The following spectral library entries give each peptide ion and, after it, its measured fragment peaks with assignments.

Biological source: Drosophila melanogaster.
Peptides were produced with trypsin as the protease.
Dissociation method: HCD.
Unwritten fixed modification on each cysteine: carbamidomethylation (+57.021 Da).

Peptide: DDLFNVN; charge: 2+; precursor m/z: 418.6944
	104.054;3
	110.072;4
	116.035;6 y(1)-NH3
	120.082;49 F immonium
	129.103;8
	130.087;5
	132.103;7
	133.061;100 y(1)
	133.067;5
	136.076;7
	141.067;7
	141.103;7
	158.093;2
	159.077;4
	159.092;3
	166.087;3
	169.098;6
	175.120;14
	185.056;17
	186.124;15
	203.067;9 a(2)
	210.659;4
	210.669;7
	210.683;44
	210.694;10
	210.703;10
	210.711;8
	210.720;6
	214.120;7 y(2)-H2O
	215.104;6 y(2)-NH3
	217.098;3
	231.062;20 b(2)
	232.130;9 y(2)
	233.166;9 int(LF-CO)
	235.120;8
	245.093;3
	261.161;9 int(LF)
	262.120;21 int(FN)
	285.109;4
	298.141;4
	303.384;4
	303.405;14
	304.163;15
	316.151;7 a(3)
	316.169;5
	326.137;4 b(3)-H2O
	330.182;4
	344.146;39 b(3)
	375.204;6 int(LFN)
	386.172;2
	398.192;4
	405.227;3
	444.175;3
	445.210;5
	463.218;3 a(4)
	483.853;2
	491.215;6 b(4)
	492.176;3
	518.309;3
	535.302;3
	568.504;3
	605.258;4 b(5)
	722.389;2
	809.808;2
How sure: probable, 95%

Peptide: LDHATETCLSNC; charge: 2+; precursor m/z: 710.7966
	101.072;9
	102.056;21 E immonium
	104.054;46
	110.072;29 H immonium
	116.017;9
	129.103;45
	130.087;20
	133.044;49 C(cam) immonium
	133.061;14
	136.076;16
	140.071;20
	147.113;33
	158.082;9
	162.022;11
	166.062;13
	175.091;11
	175.119;16
	179.049;100 y(1)
	183.113;9
	185.093;21
	201.124;12 a(2)
	202.083;10
	203.103;18
	213.088;16
	223.124;12
	228.135;27
	231.099;11
	240.136;21
	257.141;20
	259.040;11
	268.109;28
	276.066;36 y(2)-NH3
	285.136;77
	293.093;64 y(2)
	303.402;68
	345.086;9
	363.099;21 y(3)-NH3
	366.179;14 b(3)
	380.125;29 y(3)
	436.186;22
	437.216;14 b(4)
	493.208;11 y(4)
	538.265;20 b(5)
	667.307;25 b(6)
	673.753;21
	750.343;19 b(7)-H2O
	768.353;22 b(7)
	819.365;13
	837.377;14
	855.474;12
	910.378;20 b(8)-H2O
	928.384;42 b(8)
	934.421;9
	939.492;13
	950.459;11
	1041.470;25 b(9)
	1084.366;13
	1110.491;17 b(10)-H2O
	1128.502;17 b(10)
	1137.548;75
	1189.399;33
	1199.396;13
	1243.530;11
	1270.438;19
How sure: confident, 99%

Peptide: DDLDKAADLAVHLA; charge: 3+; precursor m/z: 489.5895
	100.076;32
	101.072;10
	104.053;13
	110.061;10
	110.072;75 H immonium
	120.082;24
	127.087;12
	129.103;94
	130.087;23
	136.076;12
	145.098;38
	147.113;32
	173.093;18
	175.087;13
	185.057;58
	199.181;20
	201.124;51
	203.067;36 a(2)
	203.140;11 y(2)
	209.156;100
	209.167;13
	223.156;13
	226.119;13
	227.176;23
	229.119;40
	231.062;30 b(2)
	237.135;27
	244.130;12
	251.151;24
	260.103;10
	260.197;11
	263.143;17
	294.182;19
	303.406;22
	308.173;39 int(AVH)
	330.167;12
	340.199;47 y(3)
	342.203;20
	350.220;13 int(VHL)
	386.204;11 int(DKAA)
	420.237;14
	421.257;22 y(4)-H2O
	439.268;24 y(4)
	510.305;41 y(5)
	525.292;14
	553.279;17
	580.275;11
	614.316;10
	623.389;11 y(6)
	631.365;9
	640.295;9 b(6)-H2O
	658.307;11 b(6)
	666.363;17
	693.362;21
	702.406;19
	729.343;9 b(7)
	777.392;9
	779.430;10
	806.444;11
	839.465;37
	844.372;27 b(8)
	880.493;15 y(9)
	921.473;9
	952.551;17
How sure: confident, 99%

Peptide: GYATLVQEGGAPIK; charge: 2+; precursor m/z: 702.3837
	108.743;4
	110.072;15
	112.076;4
	115.087;6
	120.082;8
	129.103;14 y(1)-H2O
	130.087;7 y(1)-NH3
	136.076;31 Y immonium
	147.113;14 y(1)
	155.083;4
	158.093;7
	173.093;7
	173.130;6
	175.120;31
	176.129;4
	183.151;8
	185.166;12
	193.098;32 a(2)
	197.130;5
	201.124;5
	209.300;6
	209.307;7
	209.314;34
	209.326;100
	210.026;7
	211.145;7
	213.161;11
	221.093;27 b(2)
	226.120;6 int(GAP)
	245.126;9
	250.623;4
	268.167;8
	292.131;12 b(3)
	303.391;27
	303.412;10
	321.125;4
	342.204;19
	344.195;8
	348.157;5
	357.252;32 y(3)
	361.220;24
	375.169;8 b(4)-H2O
	406.213;4
	441.273;11
	460.259;4
	473.239;6
	488.253;7 b(5)-H2O
	506.263;5 b(5)
	542.333;14 y(6)
	587.325;5 b(6)-H2O
	671.376;15 y(7)
	684.353;11
	684.410;10
	685.394;15
	782.411;12 y(8)-NH3
	799.434;23 y(8)
	898.503;42 y(9)
	1011.594;22 y(10)
	1097.655;4
	1112.642;9 y(11)
	1183.684;5 y(12)
	1188.554;4
	1278.080;5
	1423.345;5
How sure: confident, 99%